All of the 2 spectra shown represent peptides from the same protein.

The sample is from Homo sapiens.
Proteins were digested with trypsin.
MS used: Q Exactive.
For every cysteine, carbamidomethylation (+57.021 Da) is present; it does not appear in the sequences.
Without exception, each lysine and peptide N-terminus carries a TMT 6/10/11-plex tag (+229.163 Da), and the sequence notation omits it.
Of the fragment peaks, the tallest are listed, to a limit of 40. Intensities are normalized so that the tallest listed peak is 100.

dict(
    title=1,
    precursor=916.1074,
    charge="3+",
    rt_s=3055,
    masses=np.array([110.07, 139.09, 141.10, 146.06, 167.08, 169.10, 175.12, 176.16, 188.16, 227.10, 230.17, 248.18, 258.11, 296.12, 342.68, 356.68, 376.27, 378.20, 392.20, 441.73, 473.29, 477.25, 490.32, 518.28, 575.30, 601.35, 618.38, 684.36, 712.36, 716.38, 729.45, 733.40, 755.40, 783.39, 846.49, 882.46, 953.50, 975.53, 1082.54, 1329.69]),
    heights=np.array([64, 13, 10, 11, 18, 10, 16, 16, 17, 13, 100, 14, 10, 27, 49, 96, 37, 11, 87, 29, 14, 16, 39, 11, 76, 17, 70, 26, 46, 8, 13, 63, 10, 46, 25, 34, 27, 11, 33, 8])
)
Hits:
- SGGSGHAVAEPAS(ph)PEQELDQNK, almost certain, 99%
Annotation: 376.27 (y1); 490.32 (y2); 618.38 (y3); 733.40 (y4); 846.49 (y5); 975.53 (y6); 1329.69 (y9); 518.28 (b4); 575.30 (b5); 712.36 (b6); 356.68 (b6 2+); 783.39 (b7); 392.20 (b7 2+); 882.46 (b8); 441.73 (b8 2+); 953.50 (b9); 477.25 (b9 2+); 1082.54 (b10); 473.29 (y2-NH3); 601.35 (y3-NH3); 716.38 (y4-NH3); 684.36 (a6); 755.40 (a7); 141.10 (int PA-CO); 169.10 (int PA); 227.10 (int EP); 258.11 (int EQ); 110.07 (imm H); 230.17 (whole tag)

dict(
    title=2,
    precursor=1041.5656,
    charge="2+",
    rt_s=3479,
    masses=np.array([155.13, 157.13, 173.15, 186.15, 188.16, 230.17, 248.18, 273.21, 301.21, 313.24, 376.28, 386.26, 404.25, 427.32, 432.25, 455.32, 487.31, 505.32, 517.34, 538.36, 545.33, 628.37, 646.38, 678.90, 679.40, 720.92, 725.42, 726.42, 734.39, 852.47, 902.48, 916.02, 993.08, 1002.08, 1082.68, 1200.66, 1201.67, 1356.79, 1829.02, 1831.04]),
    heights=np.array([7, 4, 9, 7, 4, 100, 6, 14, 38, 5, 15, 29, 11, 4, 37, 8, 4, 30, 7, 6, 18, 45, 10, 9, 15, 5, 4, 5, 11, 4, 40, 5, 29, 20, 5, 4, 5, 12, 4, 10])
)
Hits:
- AMLT(ph)PKPAGGDEK, almost certain, 99%
Annotation: 376.28 (y1); 505.32 (y2); 734.39 (y5); 902.48 (y7); 1356.79 (y9); 678.90 (y9 2+); 301.21 (b1); 432.25 (b2); 545.33 (b3); 487.31 (y2-H2O); 628.37 (b4-H3PO4); 725.42 (b5-H3PO4); 1082.68 (b6-H3PO4); 273.21 (a1); 404.25 (a2); 517.34 (a3); 427.32 (int PK-CO); 455.32 (int PK); 230.17 (whole tag)

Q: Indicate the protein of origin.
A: Proliferation marker protein Ki-67 (MKI67, P46013).